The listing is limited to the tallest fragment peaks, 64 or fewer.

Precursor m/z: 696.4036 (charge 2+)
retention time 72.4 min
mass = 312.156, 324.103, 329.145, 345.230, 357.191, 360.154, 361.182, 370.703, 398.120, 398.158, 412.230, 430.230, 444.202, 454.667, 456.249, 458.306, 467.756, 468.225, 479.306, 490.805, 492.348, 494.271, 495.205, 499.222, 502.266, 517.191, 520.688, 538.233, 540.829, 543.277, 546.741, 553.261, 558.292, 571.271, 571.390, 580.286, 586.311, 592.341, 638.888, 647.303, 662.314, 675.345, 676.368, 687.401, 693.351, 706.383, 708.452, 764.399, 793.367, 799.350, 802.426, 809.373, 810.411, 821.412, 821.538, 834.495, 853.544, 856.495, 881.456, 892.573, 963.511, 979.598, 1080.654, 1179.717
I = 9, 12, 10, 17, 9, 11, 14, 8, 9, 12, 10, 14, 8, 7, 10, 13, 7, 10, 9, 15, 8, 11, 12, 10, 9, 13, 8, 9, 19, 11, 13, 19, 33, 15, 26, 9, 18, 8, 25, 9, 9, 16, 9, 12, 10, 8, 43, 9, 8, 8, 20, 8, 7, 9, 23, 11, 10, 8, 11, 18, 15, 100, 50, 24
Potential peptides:
  DPVTSALHIILGR 99%
Modifications: none; Chemical formula: C62H106N18O18; Calculated mass: 1390.7932 Da; Error: -0.4 ppm; Matched intensity: 47%; Bonds covered: 10 of 12; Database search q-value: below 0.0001; Stretches of unproven order: L11-R13
Fragment ions:
979.60,y9+
1080.65,y10+
708.45,y6+
571.39,y5+
638.89,y12++
1179.72,y11+
821.54,y7+
540.83,y10++
553.26,b6-H2O+
892.57,y8+
345.23,y3+
571.27,b6+
458.31,y4+
687.40,precursor-H2O++
543.28,a6+
821.41,b8+
312.16,b3+
467.76,b9++

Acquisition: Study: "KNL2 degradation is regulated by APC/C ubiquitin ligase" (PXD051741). Biological source: Arabidopsis thaliana. Sample details: extract: IgG bead affinity purification, in-gel tryptic digest. The digest was prepared with trypsin. Instrument | maXis.